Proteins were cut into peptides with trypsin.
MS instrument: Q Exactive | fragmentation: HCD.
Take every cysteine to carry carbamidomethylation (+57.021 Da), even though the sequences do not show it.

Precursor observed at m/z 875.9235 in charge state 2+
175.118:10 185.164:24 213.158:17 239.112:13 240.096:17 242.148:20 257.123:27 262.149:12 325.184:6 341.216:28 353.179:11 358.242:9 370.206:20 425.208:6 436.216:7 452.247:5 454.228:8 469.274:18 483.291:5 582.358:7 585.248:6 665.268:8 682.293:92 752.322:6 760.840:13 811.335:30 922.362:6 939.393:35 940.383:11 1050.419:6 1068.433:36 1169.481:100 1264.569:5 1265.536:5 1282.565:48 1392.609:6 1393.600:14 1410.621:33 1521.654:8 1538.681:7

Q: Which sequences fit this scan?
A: VLQQLTEQEPCYSR
Confidence: confident, 99%
Next best: none

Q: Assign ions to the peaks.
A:
m/z 175.12: y1
m/z 262.15: y2
m/z 425.21: y3
m/z 682.29: y5
m/z 811.34: y6
m/z 939.39: y7
m/z 1068.43: y8
m/z 1169.48: y9
m/z 1282.57: y10
m/z 1410.62: y11
m/z 1538.68: y12
m/z 213.16: b2
m/z 341.22: b3
m/z 469.27: b4
m/z 582.36: b5
m/z 665.27: y5-NH3
m/z 922.36: y7-NH3
m/z 1050.42: y8-H2O
m/z 1265.54: y10-NH3
m/z 1392.61: y11-H2O
m/z 1393.60: y11-NH3
m/z 1521.65: y12-NH3
m/z 760.84: y12-H2O^2+
m/z 452.25: b4-NH3
m/z 185.16: a2
m/z 242.15: internal LQ
m/z 257.12: internal QQ
m/z 370.21: internal LQQ
m/z 483.29: internal LQQL

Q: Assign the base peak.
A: m/z: 1169.481 | Ion: y9 | Description: the last 9 residues (TEQEPCYSR), charge 1+

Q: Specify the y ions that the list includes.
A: y1, y2, y3, y5, y6, y7, y8, y9, y10, y11 and y12.

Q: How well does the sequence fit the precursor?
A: The m/z should be 875.9251 in theory, so the error is -1.8 ppm.

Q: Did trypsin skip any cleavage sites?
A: No missed sites.